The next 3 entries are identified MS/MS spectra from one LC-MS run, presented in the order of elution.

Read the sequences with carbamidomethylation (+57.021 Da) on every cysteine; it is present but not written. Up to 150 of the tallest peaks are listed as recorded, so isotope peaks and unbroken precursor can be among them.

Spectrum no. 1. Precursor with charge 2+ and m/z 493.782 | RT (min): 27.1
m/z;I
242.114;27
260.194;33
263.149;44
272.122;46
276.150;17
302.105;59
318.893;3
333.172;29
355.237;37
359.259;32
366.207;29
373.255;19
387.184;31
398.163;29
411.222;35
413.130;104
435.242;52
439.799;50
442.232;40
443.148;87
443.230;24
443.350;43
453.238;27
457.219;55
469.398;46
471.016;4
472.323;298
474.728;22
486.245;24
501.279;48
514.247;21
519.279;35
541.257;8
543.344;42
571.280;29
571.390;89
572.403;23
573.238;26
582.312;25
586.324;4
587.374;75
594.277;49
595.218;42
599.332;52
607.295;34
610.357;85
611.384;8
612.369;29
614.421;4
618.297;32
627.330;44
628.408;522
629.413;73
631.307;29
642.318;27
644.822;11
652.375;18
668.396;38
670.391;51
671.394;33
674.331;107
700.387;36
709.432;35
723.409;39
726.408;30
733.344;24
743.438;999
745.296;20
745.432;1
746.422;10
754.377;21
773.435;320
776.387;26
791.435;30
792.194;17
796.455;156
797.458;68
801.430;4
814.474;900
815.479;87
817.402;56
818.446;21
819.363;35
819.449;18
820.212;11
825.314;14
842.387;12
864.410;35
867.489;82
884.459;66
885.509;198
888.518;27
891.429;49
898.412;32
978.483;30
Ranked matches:
  TAADGVVVVR, very strong
Matched peaks: int DGV (272.12); y_3 (373.26); b_5-H2O (398.16); y_4 (472.32); y_5 (571.39); y_6-NH3 (611.38); y_6 (628.41); y_6 iso1 (629.41); y_7-NH3 (726.41); y_7 (743.44); y_8-H2O (796.46); y_8-H2O iso1 (797.46); y_8 (814.47); y_8 iso1 (815.48); y_9-H2O (867.49); y_9 (885.51)

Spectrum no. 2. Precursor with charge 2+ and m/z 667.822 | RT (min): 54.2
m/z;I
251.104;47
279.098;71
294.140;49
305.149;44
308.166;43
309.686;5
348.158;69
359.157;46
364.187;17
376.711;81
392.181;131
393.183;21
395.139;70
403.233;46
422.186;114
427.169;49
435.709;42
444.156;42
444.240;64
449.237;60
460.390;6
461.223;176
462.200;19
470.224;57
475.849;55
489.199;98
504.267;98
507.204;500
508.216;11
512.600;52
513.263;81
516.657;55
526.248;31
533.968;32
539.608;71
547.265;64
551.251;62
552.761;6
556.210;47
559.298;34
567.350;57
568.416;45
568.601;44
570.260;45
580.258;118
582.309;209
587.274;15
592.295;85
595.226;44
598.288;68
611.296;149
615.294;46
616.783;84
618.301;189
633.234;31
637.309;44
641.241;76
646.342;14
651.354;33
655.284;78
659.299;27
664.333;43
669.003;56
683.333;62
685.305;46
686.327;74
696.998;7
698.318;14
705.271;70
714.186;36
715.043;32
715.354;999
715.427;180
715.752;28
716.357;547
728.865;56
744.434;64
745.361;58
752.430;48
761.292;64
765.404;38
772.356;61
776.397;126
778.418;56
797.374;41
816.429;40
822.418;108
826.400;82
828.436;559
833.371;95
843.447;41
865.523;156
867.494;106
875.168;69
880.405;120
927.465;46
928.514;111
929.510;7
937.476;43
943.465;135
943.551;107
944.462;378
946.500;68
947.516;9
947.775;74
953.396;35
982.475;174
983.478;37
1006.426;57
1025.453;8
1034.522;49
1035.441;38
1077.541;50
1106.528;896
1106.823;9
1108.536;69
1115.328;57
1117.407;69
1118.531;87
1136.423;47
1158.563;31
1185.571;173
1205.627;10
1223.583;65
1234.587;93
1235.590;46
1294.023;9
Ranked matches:
  DLYDLPAEEAAK, very strong
Matched peaks: a_3 (364.19); b_3 (392.18); b_3 iso1 (393.18); b_4-H2O (489.20); b_4 (507.20); y_5 (547.27); y_6 (618.30); p-NH3²⁺ (659.30); y_7-NH3 (698.32); y_7 (715.35); y_7 iso1 (716.36); y_8 (828.44); y_9 (943.47); y_10 (1106.53)

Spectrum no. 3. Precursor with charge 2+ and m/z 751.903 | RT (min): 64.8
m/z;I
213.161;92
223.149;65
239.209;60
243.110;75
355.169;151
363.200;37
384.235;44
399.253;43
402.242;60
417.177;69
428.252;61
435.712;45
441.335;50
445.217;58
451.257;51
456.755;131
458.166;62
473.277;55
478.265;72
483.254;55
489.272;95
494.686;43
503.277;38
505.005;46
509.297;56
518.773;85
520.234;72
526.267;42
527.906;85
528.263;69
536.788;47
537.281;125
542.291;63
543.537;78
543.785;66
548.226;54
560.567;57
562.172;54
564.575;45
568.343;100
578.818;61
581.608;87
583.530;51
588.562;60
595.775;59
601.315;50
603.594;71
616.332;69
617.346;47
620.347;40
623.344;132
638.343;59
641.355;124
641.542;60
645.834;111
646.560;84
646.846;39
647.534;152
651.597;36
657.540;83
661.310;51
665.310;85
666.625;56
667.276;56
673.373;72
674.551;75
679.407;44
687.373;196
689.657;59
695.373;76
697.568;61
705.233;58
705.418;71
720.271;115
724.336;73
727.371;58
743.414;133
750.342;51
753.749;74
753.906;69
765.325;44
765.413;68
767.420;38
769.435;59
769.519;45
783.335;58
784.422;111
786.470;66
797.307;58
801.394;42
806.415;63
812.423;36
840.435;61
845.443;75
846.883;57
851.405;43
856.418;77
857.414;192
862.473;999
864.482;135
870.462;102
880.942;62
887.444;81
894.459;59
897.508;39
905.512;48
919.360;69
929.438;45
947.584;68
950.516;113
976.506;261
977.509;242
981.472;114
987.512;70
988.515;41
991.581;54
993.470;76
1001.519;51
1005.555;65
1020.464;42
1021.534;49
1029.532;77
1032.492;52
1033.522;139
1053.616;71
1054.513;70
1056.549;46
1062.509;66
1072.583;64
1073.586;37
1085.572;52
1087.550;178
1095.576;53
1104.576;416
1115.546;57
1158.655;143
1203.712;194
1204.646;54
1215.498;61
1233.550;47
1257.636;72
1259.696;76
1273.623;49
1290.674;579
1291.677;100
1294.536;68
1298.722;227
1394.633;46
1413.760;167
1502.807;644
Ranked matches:
  IVSVQNPYSLLNR, strong
Matched peaks: b_2 (213.16); y_3-H2O (384.24); b_4 (399.25); y_3 (402.24); b_5-H2O (509.30); y_9-H2O²⁺ (543.79); b_6-H2O (623.34); b_6 (641.36); y_11²⁺ (645.83); y_12²⁺ (695.37); p-NH3²⁺ (743.41); y_6 (765.41); y_7-NH3 (845.44); y_7 (862.47); y_8 (976.51); y_8 iso1 (977.51); y_9-NH3 (1087.55); y_9 (1104.58); y_11-NH3 (1273.62); y_11 (1290.67); y_11 iso1 (1291.68)

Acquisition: Enzyme: trypsin. The spectra were recorded on timsTOF Pro.